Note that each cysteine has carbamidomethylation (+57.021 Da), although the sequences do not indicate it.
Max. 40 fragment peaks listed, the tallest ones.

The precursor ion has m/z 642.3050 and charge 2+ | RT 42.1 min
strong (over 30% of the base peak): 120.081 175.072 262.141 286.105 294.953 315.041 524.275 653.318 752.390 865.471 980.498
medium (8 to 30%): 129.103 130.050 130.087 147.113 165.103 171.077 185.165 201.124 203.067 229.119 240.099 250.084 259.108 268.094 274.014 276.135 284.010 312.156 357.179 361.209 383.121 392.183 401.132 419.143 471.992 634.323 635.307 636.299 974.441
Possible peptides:
- N[Deamidated]STDLVEYVDK [99%]
PTMs: deamidation on N1 | Intensity explained: 60% | Backbone bonds with an ion: 9 of 10 | Source protein: Protein FAM81B (FAM81B, Q96LP2) | Position in protein: 88-98 | Protein's organism: Homo sapiens | Precursor neutral mass: 1282.595 Da
Marked peaks: 129.10: y1-H2O | 130.09: y1-NH3 | 147.11: y1 | 175.07: a2 | 201.12: int(DL-CO) | 203.07: b2 | 229.12: int(DL) | 262.14: y2 | 286.11: b3-H2O | 361.21: y3 | 392.18: int(VEY) | 401.13: b4-H2O | 419.14: b4 | 524.28: y4 | 635.31: y5-H2O | 653.32: y5 | 752.39: y6 | 865.47: y7 | 980.50: y8

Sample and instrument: Species of origin: Homo sapiens. Cleavage enzyme: trypsin. Fragmentation technique: HCD.